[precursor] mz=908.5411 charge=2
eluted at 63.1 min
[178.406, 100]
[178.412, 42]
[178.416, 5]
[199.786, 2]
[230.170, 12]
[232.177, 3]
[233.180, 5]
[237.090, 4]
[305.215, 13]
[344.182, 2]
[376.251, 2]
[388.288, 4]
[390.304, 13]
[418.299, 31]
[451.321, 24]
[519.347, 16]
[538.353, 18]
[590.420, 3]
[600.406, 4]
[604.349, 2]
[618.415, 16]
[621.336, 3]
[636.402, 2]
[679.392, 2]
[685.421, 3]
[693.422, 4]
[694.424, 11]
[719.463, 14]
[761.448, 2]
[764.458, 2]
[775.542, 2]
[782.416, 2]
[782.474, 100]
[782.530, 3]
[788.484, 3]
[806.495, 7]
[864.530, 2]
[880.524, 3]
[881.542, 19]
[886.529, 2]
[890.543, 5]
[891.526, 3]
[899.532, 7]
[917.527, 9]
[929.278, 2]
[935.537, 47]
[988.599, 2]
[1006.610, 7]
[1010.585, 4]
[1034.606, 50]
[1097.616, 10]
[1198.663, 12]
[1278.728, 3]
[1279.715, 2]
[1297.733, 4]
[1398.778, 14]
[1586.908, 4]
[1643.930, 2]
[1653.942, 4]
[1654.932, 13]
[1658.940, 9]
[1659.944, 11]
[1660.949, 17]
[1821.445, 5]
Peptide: [TMTpro]-ITVTSEVPFSK[TMTpro] (very strong)
Mods: a TMTpro tag on the N-terminus and a TMTpro tag on K11 | Molecular formula: C71[13C]14H140N14[15N]4O24 | Calculated mass: 1815.0639 Da | Share of listed intensity explained: 61% | Backbone bonds with an ion: 10 of 10 | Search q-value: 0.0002 | Species: Homo sapiens | Measured neutral mass: 1815.068 Da | Order taken from the database: none
Fragment annotation:
mz,ion
451.321,y1 +K[TMTpro]
538.353,y2 +S
685.421,y3 +F
782.474,y4 +P
881.542,y5 +V
1010.585,y6 +E
1097.616,y7 +S
1198.663,y8 +T
1297.733,y9 +V
1398.778,y10 +T
418.299,b1 +[TMTpro]-I
519.347,b2 +T
618.415,b3 +V
719.463,b4 +T
806.495,b5 +S
935.537,b6 +E
1034.606,b7 +V
1278.728,b9 +PF
764.458,y4-H2O
1279.715,y9-H2O
600.406,b3-H2O
788.484,b5-H2O
917.527,b6-H2O
390.304,a1
590.420,a3
1006.610,a7
899.532,parent-H2O^2
305.215,intact tag

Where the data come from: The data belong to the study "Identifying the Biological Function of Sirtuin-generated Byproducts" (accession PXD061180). Derived from Homo sapiens. The sample: strain: HCT116; material: cell lysate; extract: soluble fraction after 48-58 °C heat gradient; multiplexed treatments: water control, O-acetyl-ADP-ribose, ADP-ribose, nicotinamide, NAD, AMP (1 mM each). The protease used was trypsin. Fragmentation was carried out by HCD, with Orbitrap Fusion Lumos as the instrument.